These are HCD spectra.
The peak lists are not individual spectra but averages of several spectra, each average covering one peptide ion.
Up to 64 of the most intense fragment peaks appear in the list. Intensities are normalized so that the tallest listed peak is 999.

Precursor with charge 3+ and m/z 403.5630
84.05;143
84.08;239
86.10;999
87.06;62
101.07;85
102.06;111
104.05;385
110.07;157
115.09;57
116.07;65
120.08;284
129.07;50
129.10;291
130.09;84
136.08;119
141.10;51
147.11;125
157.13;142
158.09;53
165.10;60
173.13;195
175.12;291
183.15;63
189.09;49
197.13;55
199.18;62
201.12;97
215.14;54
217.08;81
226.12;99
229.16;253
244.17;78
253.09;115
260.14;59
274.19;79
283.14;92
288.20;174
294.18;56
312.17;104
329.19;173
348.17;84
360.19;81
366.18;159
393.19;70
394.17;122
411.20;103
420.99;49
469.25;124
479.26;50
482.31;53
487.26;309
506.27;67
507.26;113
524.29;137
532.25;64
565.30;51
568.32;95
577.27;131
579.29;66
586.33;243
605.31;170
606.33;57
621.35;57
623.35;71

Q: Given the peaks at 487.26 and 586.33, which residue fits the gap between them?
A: Gap 99.07: valine (V), residue mass 99.07.

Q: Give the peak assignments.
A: 175.12 [y1 +R]; 329.19 [y3 +PG]; 165.10 [y3++]; 487.26 [y5 +GT]; 586.33 [y6 +V]; 283.14 [b3 +QGP]; 411.20 [b4 +Q]; 524.29 [b5 +I]; 623.35 [b6 +V]; 312.17 [y3-NH3]; 469.25 [y5-H2O]; 568.32 [y6-H2O]; 393.19 [b4-H2O]; 394.17 [b4-NH3]; 506.27 [b5-H2O]; 507.26 [b5-NH3]; 606.33 [b6-NH3]; 101.07 [a1]; 158.09 [a2]; 226.12 [internal PQ]; 84.05 [Q-NH3 immonium]; 86.10 [L/I immonium]

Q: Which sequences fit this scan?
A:
1. QGPQIVVGTPGR (99%)

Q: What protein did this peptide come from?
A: ATP-dependent RNA helicase DeaD (deaD, P0A9P6), residues 124 to 135.

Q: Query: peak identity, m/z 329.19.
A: At m/z 329.19: y3, corresponding to the last 3 residues (PGR), charge 1+.

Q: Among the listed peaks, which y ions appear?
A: y1, y3, y5 and y6.

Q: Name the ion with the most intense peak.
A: The signal at m/z 86.10 corresponds to L/I immonium, namely the immonium ion of leucine or isoleucine.